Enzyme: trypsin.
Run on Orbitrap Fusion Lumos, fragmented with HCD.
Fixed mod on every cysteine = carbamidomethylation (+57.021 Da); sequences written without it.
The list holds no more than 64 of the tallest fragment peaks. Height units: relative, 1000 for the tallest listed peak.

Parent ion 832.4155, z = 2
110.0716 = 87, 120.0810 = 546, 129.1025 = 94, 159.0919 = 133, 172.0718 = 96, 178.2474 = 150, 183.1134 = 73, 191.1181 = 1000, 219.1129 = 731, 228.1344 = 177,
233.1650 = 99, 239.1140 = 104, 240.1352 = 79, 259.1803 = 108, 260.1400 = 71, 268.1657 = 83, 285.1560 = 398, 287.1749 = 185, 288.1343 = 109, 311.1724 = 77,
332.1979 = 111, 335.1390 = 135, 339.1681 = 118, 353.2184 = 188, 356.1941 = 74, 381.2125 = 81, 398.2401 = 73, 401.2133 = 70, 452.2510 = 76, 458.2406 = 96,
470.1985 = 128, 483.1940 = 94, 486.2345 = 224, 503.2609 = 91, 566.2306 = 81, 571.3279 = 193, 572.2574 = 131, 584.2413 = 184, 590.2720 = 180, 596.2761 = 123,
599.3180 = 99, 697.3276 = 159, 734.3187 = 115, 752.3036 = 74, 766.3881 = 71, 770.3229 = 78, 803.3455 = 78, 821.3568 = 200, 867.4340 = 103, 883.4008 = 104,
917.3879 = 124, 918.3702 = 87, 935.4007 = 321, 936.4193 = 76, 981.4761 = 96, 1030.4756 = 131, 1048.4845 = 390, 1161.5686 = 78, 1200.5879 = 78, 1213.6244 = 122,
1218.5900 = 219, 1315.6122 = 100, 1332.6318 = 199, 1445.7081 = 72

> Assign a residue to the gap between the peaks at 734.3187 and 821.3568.
The gap is 87.0381, which matches serine (S), residue mass 87.0320.

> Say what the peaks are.
imm(H) at 110.0716, imm(F) at 120.0810, imm(W) at 159.0919, internal NG at 172.0718, a2 at 191.1181, b2 at 219.1129, internal LN at 228.1344, internal HT at 239.1140, internal TW-CO at 260.1400, internal LNG at 285.1560, internal TW at 288.1343, b3 at 332.1979, internal LNGL at 398.2401, b5-NH3 at 486.2345, b5 at 503.2609, y4-H2O at 572.2574, y4 at 590.2720, b6-NH3 at 599.3180, y6 at 734.3187, y7-H2O at 803.3455, y7 at 821.3568, y8-H2O at 917.3879, y8-NH3 at 918.3702, y8 at 935.4007, y9-H2O at 1030.4756, y9 at 1048.4845, y10 at 1161.5686, y11-H2O at 1200.5879, y11 at 1218.5900, y12-NH3 at 1315.6122, y12 at 1332.6318, y13 at 1445.7081

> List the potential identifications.
AFLNGLLNSGSHTWF
Chance of being right: 99%

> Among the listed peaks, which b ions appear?
b2, b3 and b5.

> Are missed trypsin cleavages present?
None present.